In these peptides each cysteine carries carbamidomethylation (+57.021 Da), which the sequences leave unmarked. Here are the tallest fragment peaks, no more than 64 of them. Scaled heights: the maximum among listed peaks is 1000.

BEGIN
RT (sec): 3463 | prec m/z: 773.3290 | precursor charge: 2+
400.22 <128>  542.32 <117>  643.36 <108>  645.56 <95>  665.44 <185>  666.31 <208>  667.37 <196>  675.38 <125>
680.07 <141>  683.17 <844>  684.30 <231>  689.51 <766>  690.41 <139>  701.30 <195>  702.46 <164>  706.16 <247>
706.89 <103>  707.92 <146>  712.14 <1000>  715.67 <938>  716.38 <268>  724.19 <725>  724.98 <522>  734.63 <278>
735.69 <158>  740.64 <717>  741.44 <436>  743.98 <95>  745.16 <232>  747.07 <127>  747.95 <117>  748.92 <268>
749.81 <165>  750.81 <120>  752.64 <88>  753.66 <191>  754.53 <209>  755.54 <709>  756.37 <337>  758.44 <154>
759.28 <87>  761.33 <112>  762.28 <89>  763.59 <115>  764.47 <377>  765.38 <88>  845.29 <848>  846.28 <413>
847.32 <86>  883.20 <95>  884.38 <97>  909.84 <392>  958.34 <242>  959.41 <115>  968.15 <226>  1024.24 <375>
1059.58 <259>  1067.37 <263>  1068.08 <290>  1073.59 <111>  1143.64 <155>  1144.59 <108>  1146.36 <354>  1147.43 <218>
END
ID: GNDLSTISDTS[+79.9663]PMK
Probability: 0.75
Alternatives: GNDLSTISDT[+79.9663]SPMK, probability 0.15
The fragments leave the site open.
From protein: Voltage-dependent P/Q-type calcium channel subunit alpha-1A (Cacna1a, P97445) | Protein positions: 2061-2074 | Organism: Mus musculus | Neutral mass: 1544.643 Da
Fragment matches for the first candidate: {"b4": 400.22, "y4": 542.32, "y5": 643.36, "b7": 701.30, "precursor-H3PO4(2+)": 724.19, "y6": 758.44, "y6 isotope": 759.28, "precursor-H2O(2+)": 764.47, "y7": 845.29, "y7 isotope": 846.28, "y8": 958.34, "y8 isotope": 959.41, "y9": 1059.58, "b11-H3PO4": 1073.59, "y10": 1146.36, "y10 isotope": 1147.43}

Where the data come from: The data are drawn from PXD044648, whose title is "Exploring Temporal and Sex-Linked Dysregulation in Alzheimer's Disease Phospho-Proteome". Sampled organism(s): Mus musculus. Peptides were produced with trypsin as the protease. Measured on LTQ Orbitrap Elite (CID). Fragments were measured at unit resolution, so match them within 0.5 m/z.